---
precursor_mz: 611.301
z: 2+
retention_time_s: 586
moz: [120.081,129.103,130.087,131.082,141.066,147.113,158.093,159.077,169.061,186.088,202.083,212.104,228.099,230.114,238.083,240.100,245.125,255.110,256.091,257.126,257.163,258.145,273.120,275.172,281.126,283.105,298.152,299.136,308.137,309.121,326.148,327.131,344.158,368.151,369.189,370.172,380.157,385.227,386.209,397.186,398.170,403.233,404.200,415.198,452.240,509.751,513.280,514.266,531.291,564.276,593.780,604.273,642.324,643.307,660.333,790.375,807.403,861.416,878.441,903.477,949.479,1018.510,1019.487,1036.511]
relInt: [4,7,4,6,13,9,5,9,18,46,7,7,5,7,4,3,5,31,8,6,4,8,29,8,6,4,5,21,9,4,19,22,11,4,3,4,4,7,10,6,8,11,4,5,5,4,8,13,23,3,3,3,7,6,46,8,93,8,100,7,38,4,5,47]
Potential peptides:
- ANSAAFEQQQK [99%]
Modified residues: none
Bond coverage: 9 of 10
Protein: Uncharacterized protein (DVU_1986, Q72AK6)
Position in protein: 78-88
Observed mass: 1220.587 Da
Residues the ladder does not order: A1-N2
Marked peaks: 120.081 immonium F; 129.103 y1-H2O; 130.087 y1-NH3; 131.082 SA-CO internal; 141.066 SA-H2O internal; 147.113 y1; 158.093 a2; 159.077 SA internal; 169.061 b2-NH3; 186.088 b2; 202.083 NS internal; 212.104 SAA-H2O internal; 230.114 SAA internal; 245.125 a3; 255.110 b3-H2O; 256.091 b3-NH3; 257.126 QQ internal; 257.163 y2-H2O; 258.145 y2-NH3; 273.120 b3; 275.172 y2; 326.148 b4-H2O; 327.131 b4-NH3; 344.158 b4; 386.209 y3-NH3; 397.186 b5-H2O; 398.170 b5-NH3; 403.233 y3; 415.198 b5; 509.751 y9-H2O++; 513.280 y4-H2O; 514.266 y4-NH3; 531.291 y4; 642.324 y5-H2O; 643.307 y5-NH3; 660.333 y5; 790.375 y6-NH3; 807.403 y6; 861.416 y7-NH3; 878.441 y7; 949.479 y8; 1019.487 y9-NH3; 1036.511 y9

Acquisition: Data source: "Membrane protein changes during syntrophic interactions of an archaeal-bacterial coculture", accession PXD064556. Organisms in this study: Nitratidesulfovibrio vulgaris str. Hildenborough and Methanococcus maripaludis S2. Recorded for this sample: material: whole cells; medium: CCMA medium, anaerobic, 37 °C; time: stationary phase. The sample was digested using trypsin. Instrument = Orbitrap Exploris 480; fragmentation = HCD.